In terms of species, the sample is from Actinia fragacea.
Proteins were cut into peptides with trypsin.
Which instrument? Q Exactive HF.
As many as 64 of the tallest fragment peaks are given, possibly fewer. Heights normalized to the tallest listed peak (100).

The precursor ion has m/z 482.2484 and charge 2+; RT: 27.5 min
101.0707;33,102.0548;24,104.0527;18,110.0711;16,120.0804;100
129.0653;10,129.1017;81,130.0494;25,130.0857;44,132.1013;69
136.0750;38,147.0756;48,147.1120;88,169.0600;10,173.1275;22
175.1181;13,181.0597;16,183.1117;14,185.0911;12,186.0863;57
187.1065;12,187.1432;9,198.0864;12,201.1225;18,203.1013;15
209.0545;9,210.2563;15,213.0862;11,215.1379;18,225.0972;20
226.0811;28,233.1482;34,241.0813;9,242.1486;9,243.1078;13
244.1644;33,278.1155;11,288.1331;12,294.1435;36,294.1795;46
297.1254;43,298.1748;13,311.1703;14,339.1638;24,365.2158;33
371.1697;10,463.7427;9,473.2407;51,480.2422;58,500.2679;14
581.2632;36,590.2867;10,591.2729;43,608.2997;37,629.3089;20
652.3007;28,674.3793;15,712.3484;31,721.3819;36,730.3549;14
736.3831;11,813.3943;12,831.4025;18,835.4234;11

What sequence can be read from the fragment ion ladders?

Converting the precursor at m/z 482.2484 (2+) to neutral mass gives 962.482 Da.

y series (read from the C-terminus; start 19.018, water plus a proton):
y1 147.1120: +128.0942 = K
y2 294.1795: +147.0675 = F
y3 365.2158: +71.0363 = A
y4 480.2422: +115.0264 = D
y5 608.2997: +128.0575 = Q
y6 721.3819: +113.0822 = L/I
y7 835.4234: +114.0415 = N
Whole peptide (MH+) minus the last y ion: 128.07 = Q

Match: QNLQDAFK, calculated mass 962.482 Da. The ladders do not distinguish L from I.

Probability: 99%
Peak identities: 120.0804: F immonium | 147.1120: y1 | 129.1017: y1-H2O | 480.2422: y4 | 473.2407: precursor-H2O++ | 294.1795: y2 | 130.0857: y1-NH3 | 591.2729: y5-NH3 | 608.2997: y5 | 721.3819: y6 | 581.2632: b5-H2O | 365.2158: y3 | 101.0707: a1 | 226.0811: b2-NH3 | 652.3007: b6-H2O | 339.1638: b3-NH3 | 225.0972: b2-H2O | 243.1078: b2 | 835.4234: y7 | 590.2867: y5-H2O | 242.1486: internal LQ